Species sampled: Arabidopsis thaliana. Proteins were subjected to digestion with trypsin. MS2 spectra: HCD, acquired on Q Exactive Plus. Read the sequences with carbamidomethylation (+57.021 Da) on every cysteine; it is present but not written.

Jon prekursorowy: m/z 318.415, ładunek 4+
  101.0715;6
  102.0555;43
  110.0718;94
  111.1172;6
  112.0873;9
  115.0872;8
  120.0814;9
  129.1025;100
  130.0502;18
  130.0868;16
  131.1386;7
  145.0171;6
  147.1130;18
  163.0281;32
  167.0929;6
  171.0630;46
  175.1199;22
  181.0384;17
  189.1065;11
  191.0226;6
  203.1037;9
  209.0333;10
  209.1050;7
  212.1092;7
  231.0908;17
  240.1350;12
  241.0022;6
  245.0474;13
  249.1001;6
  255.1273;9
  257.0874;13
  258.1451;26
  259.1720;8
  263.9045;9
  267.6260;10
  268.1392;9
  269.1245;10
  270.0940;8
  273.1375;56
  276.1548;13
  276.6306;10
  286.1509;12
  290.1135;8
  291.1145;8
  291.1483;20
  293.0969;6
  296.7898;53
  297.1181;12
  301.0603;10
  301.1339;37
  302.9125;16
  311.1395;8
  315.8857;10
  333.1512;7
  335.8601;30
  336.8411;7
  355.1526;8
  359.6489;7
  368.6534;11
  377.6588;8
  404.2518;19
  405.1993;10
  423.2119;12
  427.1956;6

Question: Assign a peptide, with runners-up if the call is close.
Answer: ERHESDLKEK
Confidence: near certain
Lower-ranked matches: none close

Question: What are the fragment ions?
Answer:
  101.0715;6 ?
  102.0555;43 a1
  110.0718;94 immonium H
  111.1172;6 ?
  112.0873;9 immonium R-NH3
  115.0872;8 ?
  120.0814;9 ?
  129.1025;100 y1-H2O
  130.0502;18 ?
  130.0868;16 y1-NH3
  131.1386;7 ?
  145.0171;6 ?
  147.1130;18 y1
  163.0281;32 ?
  167.0929;6 ?
  171.0630;46 ?
  175.1199;22 ?
  181.0384;17 ?
  189.1065;11 ?
  191.0226;6 ?
  203.1037;9 b3-H2O^2
  209.0333;10 ?
  209.1050;7 ?
  212.1092;7 b3^2
  231.0908;17 ?
  240.1350;12 ?
  241.0022;6 ?
  245.0474;13 ?
  249.1001;6 ?
  255.1273;9 ?
  257.0874;13 ?
  258.1451;26 y2-H2O
  259.1720;8 y4^2
  263.9045;9 ?
  267.6260;10 b4-H2O^2
  268.1392;9 b2-H2O
  269.1245;10 b2-NH3
  270.0940;8 ?
  273.1375;56 ?
  276.1548;13 y2
  276.6306;10 b4^2
  286.1509;12 b2
  290.1135;8 ?
  291.1145;8 ?
  291.1483;20 ?
  293.0969;6 ?
  296.7898;53 ?
  297.1181;12 ?
  301.0603;10 ?
  301.1339;37 ?
  302.9125;16 ?
  311.1395;8 b5-H2O^2
  315.8857;10 ?
  333.1512;7 ?
  335.8601;30 ?
  336.8411;7 ?
  355.1526;8 ?
  359.6489;7 ?
  368.6534;11 b6-H2O^2
  377.6588;8 b6^2
  404.2518;19 y3
  405.1993;10 b3-H2O
  423.2119;12 b3
  427.1956;6 ?